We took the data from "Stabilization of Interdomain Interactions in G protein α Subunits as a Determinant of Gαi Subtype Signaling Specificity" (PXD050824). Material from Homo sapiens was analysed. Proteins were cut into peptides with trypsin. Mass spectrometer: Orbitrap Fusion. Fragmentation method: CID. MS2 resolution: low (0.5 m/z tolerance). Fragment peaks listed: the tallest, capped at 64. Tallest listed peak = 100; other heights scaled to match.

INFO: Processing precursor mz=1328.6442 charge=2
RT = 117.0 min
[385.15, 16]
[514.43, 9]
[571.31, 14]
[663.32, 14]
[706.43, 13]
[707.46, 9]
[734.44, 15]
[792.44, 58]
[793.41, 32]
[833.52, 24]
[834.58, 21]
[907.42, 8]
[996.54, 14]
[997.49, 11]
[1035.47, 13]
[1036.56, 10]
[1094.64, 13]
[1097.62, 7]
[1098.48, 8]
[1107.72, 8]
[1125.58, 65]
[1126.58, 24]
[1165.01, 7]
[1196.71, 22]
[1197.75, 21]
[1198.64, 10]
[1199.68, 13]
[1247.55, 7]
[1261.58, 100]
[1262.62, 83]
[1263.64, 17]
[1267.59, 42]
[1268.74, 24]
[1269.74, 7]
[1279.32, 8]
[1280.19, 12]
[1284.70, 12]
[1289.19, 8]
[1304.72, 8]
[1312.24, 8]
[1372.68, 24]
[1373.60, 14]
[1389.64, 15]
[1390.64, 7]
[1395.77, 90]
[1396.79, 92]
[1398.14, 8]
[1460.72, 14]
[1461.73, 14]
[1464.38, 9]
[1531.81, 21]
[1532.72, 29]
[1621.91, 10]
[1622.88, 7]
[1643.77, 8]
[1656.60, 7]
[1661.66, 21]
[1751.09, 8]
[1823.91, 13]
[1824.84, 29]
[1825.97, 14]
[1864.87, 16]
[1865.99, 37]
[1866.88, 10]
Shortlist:
1. [+229.1629]-VGQGYVYEAAQPEQDEYDIPR [0.99]
Elemental formula: C115[13C]4H175N28[15N]O40 | Calculated monoisotopic mass: 2655.2656 Da | Mass error: +3.1 ppm | Share of listed intensity explained: 73% | Cleavages seen: 15 of 20 | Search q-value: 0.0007 | Source protein: Breast cancer anti-estrogen resistance protein 1 (BCAR1, P56945) | Protein positions: 218-238 | Order not fixed by the main ion series: G2-Q3, P12-E13, Y17-D18, I19-R21
Fragment annotation: 385.15 is y3, 663.32 is y5, 792.44 is y6, 907.42 is y7, 1035.47 is y8, 1261.58 is y10, 1389.64 is y11, 1460.72 is y12, 1531.81 is y13, 1823.91 is y15, 1165.01 is y20 2+, 514.43 is b3, 571.31 is b4, 734.44 is b5, 833.52 is b6, 996.54 is b7, 1125.58 is b8, 1196.71 is b9, 1267.59 is b10, 1395.77 is b11, 1621.91 is b13, 1864.87 is b15, 1372.68 is y11-NH3, 1643.77 is y14-NH3, 1107.72 is b8-H2O, 706.43 is a5, 1097.62 is a8, 793.41 is y6 13C, 997.49 is b7 13C, 1036.56 is y8 13C, 1126.58 is b8 13C, 1262.62 is y10 13C, 1268.74 is b10 13C, 1373.60 is y11-NH3 13C, 1390.64 is y11 13C, 1396.79 is b11 13C, 1461.73 is y12 13C, 1622.88 is b13 13C